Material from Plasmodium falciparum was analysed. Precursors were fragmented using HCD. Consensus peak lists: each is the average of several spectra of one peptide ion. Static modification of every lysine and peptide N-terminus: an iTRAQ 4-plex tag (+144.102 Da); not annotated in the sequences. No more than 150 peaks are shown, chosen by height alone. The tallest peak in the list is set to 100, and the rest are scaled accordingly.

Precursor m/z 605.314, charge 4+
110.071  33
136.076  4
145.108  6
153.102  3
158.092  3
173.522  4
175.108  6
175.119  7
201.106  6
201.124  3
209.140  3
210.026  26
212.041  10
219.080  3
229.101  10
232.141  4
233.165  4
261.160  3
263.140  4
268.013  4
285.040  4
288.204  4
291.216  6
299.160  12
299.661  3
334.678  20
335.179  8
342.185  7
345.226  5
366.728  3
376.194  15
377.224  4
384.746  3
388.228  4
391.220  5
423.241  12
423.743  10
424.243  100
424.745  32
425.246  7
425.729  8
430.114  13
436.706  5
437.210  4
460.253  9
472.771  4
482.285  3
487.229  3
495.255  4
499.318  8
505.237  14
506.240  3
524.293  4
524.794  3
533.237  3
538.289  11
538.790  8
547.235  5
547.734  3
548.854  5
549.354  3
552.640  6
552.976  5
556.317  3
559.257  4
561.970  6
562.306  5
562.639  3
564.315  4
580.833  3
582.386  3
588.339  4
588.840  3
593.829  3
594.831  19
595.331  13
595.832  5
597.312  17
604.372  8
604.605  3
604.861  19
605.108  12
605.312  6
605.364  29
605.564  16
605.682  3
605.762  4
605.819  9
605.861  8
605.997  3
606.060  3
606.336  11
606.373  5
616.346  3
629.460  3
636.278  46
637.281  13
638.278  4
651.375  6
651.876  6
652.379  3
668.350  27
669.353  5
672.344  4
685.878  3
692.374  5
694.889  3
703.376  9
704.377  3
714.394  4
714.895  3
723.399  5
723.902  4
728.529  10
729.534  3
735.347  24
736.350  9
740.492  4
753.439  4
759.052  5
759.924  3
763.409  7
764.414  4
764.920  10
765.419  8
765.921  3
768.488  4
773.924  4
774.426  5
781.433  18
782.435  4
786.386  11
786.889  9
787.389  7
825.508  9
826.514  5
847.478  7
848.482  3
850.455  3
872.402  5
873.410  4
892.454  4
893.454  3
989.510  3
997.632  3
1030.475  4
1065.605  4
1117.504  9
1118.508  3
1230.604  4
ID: SLDKDPMLLSGTHVMEGSGR (firm, 99%)
Modifications: only the fixed ones; Molecular formula: C96[13C]6H172N28[15N]2O33S2; Share of listed intensity explained: 51%; Order taken from the database: G17-G19
Fragment assignments: 110.071 -> imm. H | 145.108 -> intact tag | 158.092 -> y(1)-NH3+ | 175.119 -> y(1)+ | 201.106 -> int(PM-CO) | 201.124 -> int(LS) | 229.101 -> int(PM) | 232.141 -> b(1)+ | 342.185 -> int(PML) | 345.226 -> b(2)+ | 366.728 -> b(4)++ | 376.194 -> y(4)+ | 388.228 -> int(DK) | 424.243 -> b(5)++ | 424.745 -> b(5)++ isotope | 425.246 -> b(5)++ 2nd isotope | 436.706 -> y(8)++ | 437.210 -> y(8)++ isotope | 460.253 -> b(3)+ | 472.771 -> b(6)++ | 487.229 -> y(9)++ | 505.237 -> y(5)+ | 506.240 -> y(5)+ isotope | 538.289 -> b(7)++ | 538.790 -> b(7)++ isotope | 559.257 -> y(11)++ | 561.970 -> b(13)+++ | 562.306 -> b(13)+++ isotope | 562.639 -> b(13)+++ 2nd isotope | 594.831 -> b(8)++ | 595.331 -> b(8)++ isotope | 595.832 -> b(8)++ 2nd isotope | 605.312 -> prec++++ | 616.346 -> int(LDKD) | 636.278 -> y(6)+ | 637.281 -> y(6)+ isotope | 638.278 -> y(6)+ 2nd isotope | 651.375 -> b(9)++ | 651.876 -> b(9)++ isotope | 652.379 -> b(9)++ 2nd isotope | 672.344 -> y(13)++ | 685.878 -> b(10)-H2O++ | 694.889 -> b(10)++ | 714.394 -> b(11)-H2O++ | 714.895 -> b(11)-H2O++ isotope | 723.399 -> b(11)++ | 723.902 -> b(11)++ isotope | 735.347 -> y(7)+ | 736.350 -> y(7)+ isotope | 764.920 -> b(12)-H2O++ | 765.419 -> b(12)-H2O++ isotope | 765.921 -> b(12)-H2O++ 2nd isotope | 773.924 -> b(12)++ | 774.426 -> b(12)++ isotope | 786.386 -> y(15)++ | 786.889 -> y(15)++ isotope | 787.389 -> y(15)++ 2nd isotope | 847.478 -> b(5)+ | 848.482 -> b(5)+ isotope | 872.402 -> y(8)+ | 873.410 -> y(8)+ isotope | 1030.475 -> y(10)+ | 1117.504 -> y(11)+ | 1118.508 -> y(11)+ isotope